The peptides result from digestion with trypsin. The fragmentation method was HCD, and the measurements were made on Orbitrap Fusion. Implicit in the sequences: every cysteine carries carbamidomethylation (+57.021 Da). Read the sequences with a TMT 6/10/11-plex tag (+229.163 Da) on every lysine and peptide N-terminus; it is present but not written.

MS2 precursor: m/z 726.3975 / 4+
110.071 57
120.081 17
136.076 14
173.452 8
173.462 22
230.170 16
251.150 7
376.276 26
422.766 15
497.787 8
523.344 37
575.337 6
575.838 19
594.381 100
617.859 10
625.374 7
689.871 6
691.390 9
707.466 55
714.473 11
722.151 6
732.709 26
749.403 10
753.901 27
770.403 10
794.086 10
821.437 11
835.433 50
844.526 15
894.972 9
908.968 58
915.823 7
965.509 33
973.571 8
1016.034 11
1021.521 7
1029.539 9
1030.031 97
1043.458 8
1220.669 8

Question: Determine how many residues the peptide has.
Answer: A total of 19 residues.

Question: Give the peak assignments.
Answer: 110.071: Imm-H, 120.081: Imm-F, 136.076: Imm-Y, 230.170: whole tag, 251.150: int HL, 376.276: y1, 422.766: y5²⁺, 523.344: y2, 594.381: y3, 689.871: b8²⁺, 707.466: y4, 732.709: b15³⁺, 753.901: b10²⁺, 770.403: b16³⁺, 794.086: b17³⁺, 835.433: b11²⁺, 844.526: y5, 908.968: b12²⁺, 965.509: b13²⁺, 973.571: y6, 1021.521: b14-NH3²⁺, 1030.031: b14²⁺

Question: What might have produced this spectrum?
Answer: FETEKNNGAGYFLEHLAFK (prob. 0.99)

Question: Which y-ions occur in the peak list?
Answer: y1, y2, y3, y4, y5 and y6.

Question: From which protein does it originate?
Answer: Cytochrome b-c1 complex subunit 1, mitochondrial (UQCRC1, P31930), residues 81 to 99.